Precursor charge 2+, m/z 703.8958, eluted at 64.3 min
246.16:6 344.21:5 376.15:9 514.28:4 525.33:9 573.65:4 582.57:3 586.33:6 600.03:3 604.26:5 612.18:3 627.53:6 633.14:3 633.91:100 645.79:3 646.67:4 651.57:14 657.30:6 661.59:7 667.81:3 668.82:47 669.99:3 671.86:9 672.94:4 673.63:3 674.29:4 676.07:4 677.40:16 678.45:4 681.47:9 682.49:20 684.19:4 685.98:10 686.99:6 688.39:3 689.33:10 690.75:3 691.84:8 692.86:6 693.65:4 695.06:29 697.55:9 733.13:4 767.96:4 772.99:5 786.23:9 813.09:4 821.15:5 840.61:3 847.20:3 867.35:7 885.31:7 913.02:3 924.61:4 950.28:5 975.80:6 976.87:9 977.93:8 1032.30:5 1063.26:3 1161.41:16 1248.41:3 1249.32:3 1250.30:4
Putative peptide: (+229.16)-NLETVVFEAR [0.99]
Calculated mass: 1405.7768 Da; Mass error: +0.2 ppm; Matched intensity: 19%; Bond coverage: 7 of 9; From protein: Cytosolic phospholipase A2 epsilon (Pla2g4e, Q50L42); Residues: 439-448; Taxon: Mus musculus
Fragment assignments: 246.16 is y(2) +AR; 821.15 is y(7); 950.28 is y(8) +E; 1063.26 is y(9) +L; 344.21 is b(1) +(+229.16)-N; 586.33 is b(3) +LE; 786.23 is b(5) +TV; 885.31 is b(6) +V; 1032.30 is b(7) +F; 1161.41 is b(8) +E; 867.35 is b(6)-H2O; 695.06 is prec-H2O^2+

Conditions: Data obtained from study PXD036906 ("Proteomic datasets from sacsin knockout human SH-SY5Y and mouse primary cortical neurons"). organism=Mus musculus. The enzyme used for digestion was trypsin. Precursor fragmentation: CID. Fragment tolerance: 0.5 m/z.